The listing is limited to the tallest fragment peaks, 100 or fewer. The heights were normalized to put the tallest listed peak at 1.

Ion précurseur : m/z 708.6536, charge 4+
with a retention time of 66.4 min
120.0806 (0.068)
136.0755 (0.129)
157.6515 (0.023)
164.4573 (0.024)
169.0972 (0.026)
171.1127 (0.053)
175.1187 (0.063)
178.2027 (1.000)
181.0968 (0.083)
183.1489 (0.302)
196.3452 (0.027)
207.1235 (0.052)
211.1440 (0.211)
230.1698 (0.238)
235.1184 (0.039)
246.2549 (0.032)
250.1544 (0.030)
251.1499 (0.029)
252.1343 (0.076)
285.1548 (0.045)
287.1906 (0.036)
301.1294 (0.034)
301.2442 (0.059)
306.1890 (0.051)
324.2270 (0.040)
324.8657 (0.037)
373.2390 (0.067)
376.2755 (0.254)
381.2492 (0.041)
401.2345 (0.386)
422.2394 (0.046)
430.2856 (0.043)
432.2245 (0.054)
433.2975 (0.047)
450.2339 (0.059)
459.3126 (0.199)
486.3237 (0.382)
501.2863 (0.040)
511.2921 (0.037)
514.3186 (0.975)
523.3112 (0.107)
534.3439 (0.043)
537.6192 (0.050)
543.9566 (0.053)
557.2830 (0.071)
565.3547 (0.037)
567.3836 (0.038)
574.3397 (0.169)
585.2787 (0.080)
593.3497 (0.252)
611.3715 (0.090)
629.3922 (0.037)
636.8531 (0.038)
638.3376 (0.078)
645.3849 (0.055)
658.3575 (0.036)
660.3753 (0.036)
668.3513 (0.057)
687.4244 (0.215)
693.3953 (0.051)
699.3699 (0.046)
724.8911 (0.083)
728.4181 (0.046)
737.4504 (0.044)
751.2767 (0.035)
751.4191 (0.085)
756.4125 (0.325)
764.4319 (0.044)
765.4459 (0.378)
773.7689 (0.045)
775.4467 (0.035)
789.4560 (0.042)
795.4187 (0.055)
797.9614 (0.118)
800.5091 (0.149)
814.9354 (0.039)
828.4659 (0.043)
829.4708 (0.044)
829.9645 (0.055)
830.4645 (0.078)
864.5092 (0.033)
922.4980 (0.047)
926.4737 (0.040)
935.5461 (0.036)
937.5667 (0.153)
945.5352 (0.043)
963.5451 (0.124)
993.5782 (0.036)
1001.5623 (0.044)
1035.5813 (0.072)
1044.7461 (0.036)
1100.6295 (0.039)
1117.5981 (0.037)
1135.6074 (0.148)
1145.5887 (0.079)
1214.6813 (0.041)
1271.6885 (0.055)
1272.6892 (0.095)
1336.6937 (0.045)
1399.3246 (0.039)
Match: (tmt)-GNLPPGPTPLPIIGNYHLIDM(ox)K(tmt)
Assignment confidence: 99%
Modifications: a TMT 6/10/11-plex tag on the N-terminus, oxidation on M21 and a TMT 6/10/11-plex tag on K22
Calculated monoisotopic mass: 2830.5821 Da
Intensity explained: 53%
Cleavages seen: 15 of 21
Annotated peaks: 136.0755: imm(Y); 230.1698: intact tag; 252.1343: int. PPG; 285.1548: int. IGN; 287.1906: b1; 324.2270: int. LPI; 373.2390: a2; 376.2755: y1; 381.2492: int. PIIG; 401.2345: b2; 422.2394: int. NLPP; 450.2339: int. PPGPT; 459.3126: y2-CH4SO; 486.3237: a3; 501.2863: y6^2+; 514.3186: b3; 523.3112: y2; 574.3397: y3-CH4SO; 611.3715: b4; 638.3376: y3; 658.3575: int. PIIGNY; 668.3513: y9^2+; 687.4244: y4-CH4SO; 724.8911: y10^2+; 737.4504: a6; 751.4191: y4; 765.4459: b6; 797.9614: y12-CH4SO^2+; 800.5091: y5-CH4SO; 829.9645: y12^2+; 830.4645: y12^2+ isotope; 864.5092: y5; 935.5461: a8; 937.5667: y6-CH4SO; 945.5352: b8-H2O; 963.5451: b8; 1001.5623: y6; 1100.6295: y7-CH4SO; 1271.6885: y9-CH4SO

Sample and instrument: Sample: Mus musculus. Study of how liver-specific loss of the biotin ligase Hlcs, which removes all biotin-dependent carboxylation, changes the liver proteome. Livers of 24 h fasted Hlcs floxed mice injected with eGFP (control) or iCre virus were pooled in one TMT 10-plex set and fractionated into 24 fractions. Sample details: run type: fraction series; material: liver; genotype: Hlcs floxed; time: 24 h fasted; tmt mix: eGFP-injected control and iCre-injected Hlcs liver knockout; fraction: 11. Digest: trypsin. The instrument in this experiment was Orbitrap Fusion Lumos; ions were fragmented by HCD.